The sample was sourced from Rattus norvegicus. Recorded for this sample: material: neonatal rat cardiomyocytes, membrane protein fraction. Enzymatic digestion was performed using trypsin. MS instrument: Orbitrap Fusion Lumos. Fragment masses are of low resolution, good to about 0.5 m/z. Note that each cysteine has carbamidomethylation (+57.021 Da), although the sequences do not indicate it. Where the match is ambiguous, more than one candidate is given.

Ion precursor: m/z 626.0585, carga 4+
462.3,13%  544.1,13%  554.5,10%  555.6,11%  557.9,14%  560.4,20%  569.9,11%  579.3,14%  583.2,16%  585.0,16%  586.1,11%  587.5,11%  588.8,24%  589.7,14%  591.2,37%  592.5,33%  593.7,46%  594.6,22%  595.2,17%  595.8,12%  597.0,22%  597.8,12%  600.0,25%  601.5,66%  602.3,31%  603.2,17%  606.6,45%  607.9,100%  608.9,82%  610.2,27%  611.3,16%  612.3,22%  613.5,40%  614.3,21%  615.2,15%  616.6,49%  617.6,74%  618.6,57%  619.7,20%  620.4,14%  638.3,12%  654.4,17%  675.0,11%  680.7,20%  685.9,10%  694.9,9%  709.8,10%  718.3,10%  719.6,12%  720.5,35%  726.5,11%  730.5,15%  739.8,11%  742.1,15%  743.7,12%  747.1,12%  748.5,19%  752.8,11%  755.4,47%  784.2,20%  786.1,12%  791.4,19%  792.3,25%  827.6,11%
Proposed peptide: KATQVGEKPPKDESASQEESEAR
Confidence: 90%
Chemical formula: C102H169N31O42 | Theoretical neutral mass: 2500.2041 Da | Backbone bonds with an ion: 6 of 22 | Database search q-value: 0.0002 | Taxon: Rattus norvegicus | Order not shown by the fragments: K1-S14, S20-R23
Peak assignments: y4 462.3, y5 591.2, y6 720.5, b14++ 748.5, b15++ 784.2, b16++ 827.6